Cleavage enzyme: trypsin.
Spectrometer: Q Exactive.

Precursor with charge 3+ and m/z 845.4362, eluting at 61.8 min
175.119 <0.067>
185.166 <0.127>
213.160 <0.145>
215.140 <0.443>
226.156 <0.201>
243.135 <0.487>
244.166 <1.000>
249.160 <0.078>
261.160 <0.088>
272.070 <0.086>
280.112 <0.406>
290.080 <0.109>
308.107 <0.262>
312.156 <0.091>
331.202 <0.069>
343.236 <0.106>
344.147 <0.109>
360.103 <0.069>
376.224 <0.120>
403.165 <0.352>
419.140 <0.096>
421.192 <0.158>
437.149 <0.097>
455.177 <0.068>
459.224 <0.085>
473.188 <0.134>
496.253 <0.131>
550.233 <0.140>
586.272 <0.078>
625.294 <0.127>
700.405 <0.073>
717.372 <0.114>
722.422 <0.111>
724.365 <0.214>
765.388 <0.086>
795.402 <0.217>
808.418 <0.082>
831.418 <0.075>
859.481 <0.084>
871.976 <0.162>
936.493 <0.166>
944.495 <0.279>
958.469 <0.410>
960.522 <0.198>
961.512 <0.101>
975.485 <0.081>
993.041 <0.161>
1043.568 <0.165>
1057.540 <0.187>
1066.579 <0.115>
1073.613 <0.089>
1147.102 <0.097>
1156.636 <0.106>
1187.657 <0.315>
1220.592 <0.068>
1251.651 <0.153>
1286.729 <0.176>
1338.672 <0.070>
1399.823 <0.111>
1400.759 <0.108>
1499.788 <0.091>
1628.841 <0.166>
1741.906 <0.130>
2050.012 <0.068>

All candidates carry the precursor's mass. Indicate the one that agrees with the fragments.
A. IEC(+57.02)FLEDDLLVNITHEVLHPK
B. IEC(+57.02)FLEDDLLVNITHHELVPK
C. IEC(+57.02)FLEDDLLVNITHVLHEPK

IEC(+57.02)FLEDDLLVNITHHELVPK, listed as B. Matched b and y ions stand at 16 for A, 18 for B and 16 for C.

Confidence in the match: 0.99
What each peak is: 244.17 (y2), 343.24 (y3), 722.42 (y6), 859.48 (y7), 960.52 (y8), 1073.61 (y9), 1187.66 (y10), 1286.73 (y11), 1399.82 (y12), 700.41 (y12 2+), 871.98 (y15 2+), 936.49 (y16 2+), 993.04 (y17 2+), 1066.58 (y18 2+), 243.14 (b2), 403.17 (b3), 550.23 (b4), 975.49 (b16 2+), 226.16 (y2-H2O), 215.14 (a2), 185.17 (int(LV-CO)), 213.16 (int(LV)), 261.16 (int(FL)), 272.07 (int(EC(+57.02)-H2O)), 280.11 (int(C(+57.02)F-CO)), 290.08 (int(EC(+57.02))), 308.11 (int(C(+57.02)F)), 344.15 (int(DDL)), 360.10 (int(EDD)), 419.14 (int(EC(+57.02)F-H2O)), 421.19 (int(C(+57.02)FL)), 437.15 (int(EC(+57.02)F)), 473.19 (int(LEDD))